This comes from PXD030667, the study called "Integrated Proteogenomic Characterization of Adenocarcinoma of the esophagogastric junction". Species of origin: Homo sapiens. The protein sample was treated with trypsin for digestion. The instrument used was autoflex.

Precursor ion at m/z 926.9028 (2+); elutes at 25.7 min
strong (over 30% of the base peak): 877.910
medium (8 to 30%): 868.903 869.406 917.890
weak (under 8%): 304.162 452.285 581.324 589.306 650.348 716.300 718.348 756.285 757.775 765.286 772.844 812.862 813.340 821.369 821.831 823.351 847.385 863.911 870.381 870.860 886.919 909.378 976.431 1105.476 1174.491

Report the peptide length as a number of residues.
14 residues long.

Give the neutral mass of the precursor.
Multiplying (m/z − 1.00728) by 2 gives a neutral mass of 1851.791 Da.

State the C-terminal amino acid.
R, arginine.

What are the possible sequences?
LPLQES[+79.9663]EEEEREER
Estimated confidence: 0.99

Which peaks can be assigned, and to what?
y2 304.162, b4 452.285, b5 581.324, y4 589.306, b6-H3PO4 650.348, y11-H3PO4 2+ 716.300, y5 718.348, y11-H2O 2+ 756.285, y11 2+ 765.286, y12-H3PO4 2+ 772.844, y13-H3PO4 2+ 821.369, y12 2+ 821.831, y6 847.385, prec-H3PO4 2+ 877.910, prec-H2O 2+ 917.890, y7 976.431, y8 1105.476, y9-H3PO4 1174.491

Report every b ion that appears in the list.
b4 and b5.

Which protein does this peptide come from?
Nuclear autoantigen Sp-100 (SP100, P23497), residues 152 to 165.

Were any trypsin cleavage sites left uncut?
Uncut after R11; total 1.

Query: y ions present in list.
y2, y4, y5, y6, y7, y8, y11 and y12.